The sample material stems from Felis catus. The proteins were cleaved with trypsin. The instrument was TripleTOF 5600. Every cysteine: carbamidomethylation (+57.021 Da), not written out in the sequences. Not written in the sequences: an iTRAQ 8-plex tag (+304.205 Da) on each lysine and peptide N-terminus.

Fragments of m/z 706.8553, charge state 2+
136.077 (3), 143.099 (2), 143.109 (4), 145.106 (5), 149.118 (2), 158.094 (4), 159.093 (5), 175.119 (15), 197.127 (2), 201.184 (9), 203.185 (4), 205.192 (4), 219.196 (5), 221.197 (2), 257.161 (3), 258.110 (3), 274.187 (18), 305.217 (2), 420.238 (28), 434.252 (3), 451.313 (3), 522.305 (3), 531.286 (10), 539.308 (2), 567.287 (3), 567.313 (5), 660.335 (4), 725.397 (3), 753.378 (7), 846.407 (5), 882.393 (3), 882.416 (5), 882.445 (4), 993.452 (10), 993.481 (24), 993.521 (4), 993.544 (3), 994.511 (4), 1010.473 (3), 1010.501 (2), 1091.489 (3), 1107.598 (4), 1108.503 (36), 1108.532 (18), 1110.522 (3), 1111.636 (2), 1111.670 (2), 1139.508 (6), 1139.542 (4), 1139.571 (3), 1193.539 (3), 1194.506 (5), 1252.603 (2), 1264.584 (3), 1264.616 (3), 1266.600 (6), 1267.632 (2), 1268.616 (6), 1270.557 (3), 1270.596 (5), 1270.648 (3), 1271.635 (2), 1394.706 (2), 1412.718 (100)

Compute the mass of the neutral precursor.
Applying (m/z − 1.00728) × 2 yields 1411.696 Da.

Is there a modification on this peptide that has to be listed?
No, nothing to report.

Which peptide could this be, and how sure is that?
DFWEQEVR
Estimated confidence: almost certain

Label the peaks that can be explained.
y1: 175.119
y2: 274.187
y4: 531.286
y5: 660.335
y6: 846.407
y7: 993.481
b1: 420.238
b2: 567.313
b3: 753.378
b4: 882.416
b5: 1010.501
b6: 1139.542
y1-NH3: 158.094
y2-NH3: 257.161
b5-NH3: 993.452
a2: 539.308
a3: 725.397
prec: 1412.718
Imm-W: 159.093